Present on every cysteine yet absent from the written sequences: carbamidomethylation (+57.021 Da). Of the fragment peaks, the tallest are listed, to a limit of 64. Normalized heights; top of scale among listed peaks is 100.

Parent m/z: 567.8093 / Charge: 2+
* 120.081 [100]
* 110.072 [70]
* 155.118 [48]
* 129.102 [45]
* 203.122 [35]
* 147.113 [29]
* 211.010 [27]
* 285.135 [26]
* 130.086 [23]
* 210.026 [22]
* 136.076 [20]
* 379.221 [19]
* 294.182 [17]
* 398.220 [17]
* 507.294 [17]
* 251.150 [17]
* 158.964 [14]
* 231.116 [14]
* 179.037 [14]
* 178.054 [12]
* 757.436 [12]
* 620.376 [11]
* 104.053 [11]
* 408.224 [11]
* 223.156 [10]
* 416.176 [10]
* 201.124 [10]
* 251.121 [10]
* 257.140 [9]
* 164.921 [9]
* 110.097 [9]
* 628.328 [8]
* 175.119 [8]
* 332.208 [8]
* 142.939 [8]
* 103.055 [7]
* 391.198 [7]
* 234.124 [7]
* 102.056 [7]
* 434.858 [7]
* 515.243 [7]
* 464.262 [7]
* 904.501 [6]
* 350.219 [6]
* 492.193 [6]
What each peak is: y1 at 147.113, y2 at 294.182, y3 at 408.224, y4 at 507.294, y5 at 620.376, y6 at 757.436, y6++ at 379.221, y7 at 904.501, b2 at 231.116, b4 at 515.243, b5 at 628.328, y1-H2O at 129.102, y1-NH3 at 130.086, y3-NH3 at 391.198, a2 at 203.122, HL-CO internal at 223.156, HL internal at 251.150, FH-CO internal at 257.140, FH internal at 285.135, HLV internal at 350.219, FHL internal at 398.220, MFH internal at 416.176, HLVN internal at 464.262, immonium M at 104.053, immonium H at 110.072, immonium F at 120.081
Candidate: VMFHLVNFK, probability 0.99
Modifications: none
Elemental formula: C55H83N13O11S
Theoretical neutral mass: 1133.6056 Da
Precursor mass error: -1.3 ppm
Share of listed intensity explained: 69%
Neutral mass: 1133.604 Da
Stretches of unproven order: V1-M2

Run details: The sample is from Rattus norvegicus. The digest was prepared with trypsin.